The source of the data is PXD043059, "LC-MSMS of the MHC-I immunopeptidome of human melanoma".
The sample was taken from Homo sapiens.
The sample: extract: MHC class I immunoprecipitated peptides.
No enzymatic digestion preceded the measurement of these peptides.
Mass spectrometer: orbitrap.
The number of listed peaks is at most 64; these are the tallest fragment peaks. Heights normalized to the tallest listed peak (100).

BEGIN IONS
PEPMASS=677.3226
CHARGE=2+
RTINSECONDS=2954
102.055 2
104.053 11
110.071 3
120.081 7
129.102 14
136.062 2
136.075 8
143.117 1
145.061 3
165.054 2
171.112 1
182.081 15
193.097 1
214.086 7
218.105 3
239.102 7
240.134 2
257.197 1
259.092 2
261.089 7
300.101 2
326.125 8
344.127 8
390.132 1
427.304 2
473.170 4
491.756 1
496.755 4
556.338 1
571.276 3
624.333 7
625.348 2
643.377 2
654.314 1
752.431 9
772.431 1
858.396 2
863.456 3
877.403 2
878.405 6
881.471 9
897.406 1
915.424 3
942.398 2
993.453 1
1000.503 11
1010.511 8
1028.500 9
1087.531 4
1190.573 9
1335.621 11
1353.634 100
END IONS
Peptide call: [Gln->pyro-Glu]-QTMEEKKGISGY (very strong)
PTMs: cyclisation to pyroglutamate on the N-terminus | Molecular formula: C58H92N14O21S | Calculated mass: 1352.6282 Da | Precursor mass error: +1.8 ppm | Backbone bonds with an ion: 10 of 11 | From protein: Intraflagellar transport protein 81 homolog (IFT81, Q8WYA0) | Species: Homo sapiens | Precursor neutral mass: 1352.631 Da
Interpreted peaks: {"y1": 182.081, "y2": 239.102, "y6": 624.333, "y7": 752.431, "y8": 881.471, "y9": 1010.511, "y10(2+)": 571.276, "b3": 344.127, "b4": 473.170, "b7": 858.396, "b8": 915.424, "b9": 1028.500, "y8-H2O": 863.456, "y9-H2O(2+)": 496.755, "b8-H2O": 897.406, "p": 1353.634, "int MEE": 390.132, "int KKGI": 427.304, "imm. E": 102.055, "imm. M": 104.053, "imm. Y": 136.075}